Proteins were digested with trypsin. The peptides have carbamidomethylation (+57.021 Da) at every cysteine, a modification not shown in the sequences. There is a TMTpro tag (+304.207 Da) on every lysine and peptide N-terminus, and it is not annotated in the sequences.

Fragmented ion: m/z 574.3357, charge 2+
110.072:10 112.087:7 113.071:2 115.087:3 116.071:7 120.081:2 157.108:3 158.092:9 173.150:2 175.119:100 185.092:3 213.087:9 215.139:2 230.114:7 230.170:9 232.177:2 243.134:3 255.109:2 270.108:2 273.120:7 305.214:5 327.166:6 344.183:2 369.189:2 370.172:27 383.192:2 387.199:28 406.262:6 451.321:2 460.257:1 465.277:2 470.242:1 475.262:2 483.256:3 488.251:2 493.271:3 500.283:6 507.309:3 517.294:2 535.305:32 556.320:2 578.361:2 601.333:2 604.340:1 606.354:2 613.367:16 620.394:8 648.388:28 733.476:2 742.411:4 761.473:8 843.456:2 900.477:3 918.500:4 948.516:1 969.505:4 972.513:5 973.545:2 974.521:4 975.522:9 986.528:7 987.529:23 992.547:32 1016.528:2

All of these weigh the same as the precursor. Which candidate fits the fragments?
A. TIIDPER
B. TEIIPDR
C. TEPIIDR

Candidate B. Matching b and y ions: 4 for A, 10 for B and 6 for C.

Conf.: 99%
Peaks accounted for: imm R-NH3 112.087, y1-H2O+ 157.108, y1-NH3+ 158.092, y1+ 175.119, int PD-CO 185.092, int PD 213.087, int EI-CO 215.139, int EI 243.134, y2-NH3+ 273.120, tag ion 305.214, y3-H2O+ 369.189, y3-NH3+ 370.172, y3+ 387.199, b1+ 406.262, y4-NH3+ 483.256, y4+ 500.283, a2+ 507.309, b2-H2O+ 517.294, b2+ 535.305, y5+ 613.367, a3+ 620.394, b3+ 648.388, a4+ 733.476, y6+ 742.411, b4+ 761.473, b6+ 973.545